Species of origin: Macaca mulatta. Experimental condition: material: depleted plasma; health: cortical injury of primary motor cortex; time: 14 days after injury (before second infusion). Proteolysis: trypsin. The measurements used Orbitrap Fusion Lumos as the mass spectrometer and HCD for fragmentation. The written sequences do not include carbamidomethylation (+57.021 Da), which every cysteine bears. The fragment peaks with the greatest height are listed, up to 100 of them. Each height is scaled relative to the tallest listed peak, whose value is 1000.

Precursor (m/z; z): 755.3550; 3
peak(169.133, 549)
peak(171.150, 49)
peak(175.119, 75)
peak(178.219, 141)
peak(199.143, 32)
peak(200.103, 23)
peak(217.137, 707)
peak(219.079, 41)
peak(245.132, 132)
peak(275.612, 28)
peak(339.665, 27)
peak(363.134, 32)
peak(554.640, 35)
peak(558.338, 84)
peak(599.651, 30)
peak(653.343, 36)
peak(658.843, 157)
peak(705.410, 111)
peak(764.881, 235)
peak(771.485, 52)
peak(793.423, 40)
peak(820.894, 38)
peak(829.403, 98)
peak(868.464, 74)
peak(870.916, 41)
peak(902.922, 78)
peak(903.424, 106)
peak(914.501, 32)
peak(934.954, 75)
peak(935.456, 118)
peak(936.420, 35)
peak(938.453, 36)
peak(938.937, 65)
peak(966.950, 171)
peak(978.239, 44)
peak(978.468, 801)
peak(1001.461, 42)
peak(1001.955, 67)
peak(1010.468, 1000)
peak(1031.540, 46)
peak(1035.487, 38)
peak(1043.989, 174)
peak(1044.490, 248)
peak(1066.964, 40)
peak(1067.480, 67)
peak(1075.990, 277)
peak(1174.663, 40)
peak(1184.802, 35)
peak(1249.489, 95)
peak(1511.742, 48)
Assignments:
* 175.119 = y1 +R
* 558.338 = y5
* 705.410 = y6 +F
* 868.464 = y7 +Y
* 1031.540 = y8 +Y
* 658.843 = y10(2+) +RE
* 764.881 = y12(2+) +PD
* 829.403 = y13(2+) +E
* 902.922 = y14(2+) +M(ox)
* 938.453 = y15(2+) +A
* 966.950 = y16(2+) +G
* 1010.468 = y17(2+) +S
* 1075.990 = y18(2+) +M
* 245.132 = b2 +IM
* 1511.742 = y12-NH3
* 820.894 = y13-NH3(2+)
* 934.954 = y16-CH4SO(2+)
* 978.468 = y17-CH4SO(2+)
* 1001.461 = y17-H2O(2+)
* 1001.955 = y17-NH3(2+)
* 1043.989 = y18-CH4SO(2+)
* 1067.480 = y18-NH3(2+)
* 217.137 = a2
* 171.150 = int(VV-CO)
* 199.143 = int(VV)
* 219.079 = int(MS)
* 363.134 = int(SGAM(ox))
* 903.424 = y14(2+) M+1
* 935.456 = y16-CH4SO(2+) M+1
* 1044.490 = y18-CH4SO(2+) M+1
ID: IMSGAM(ox)EPDREYYFGQVVR
Conf.: almost certain
Monoisotopic mass: 2263.0402 Da
Matched intensity: 79%
Cleavages seen: 13 of 18
Residues whose order the peaks leave open: P8-D9, R10-E11, G15-V18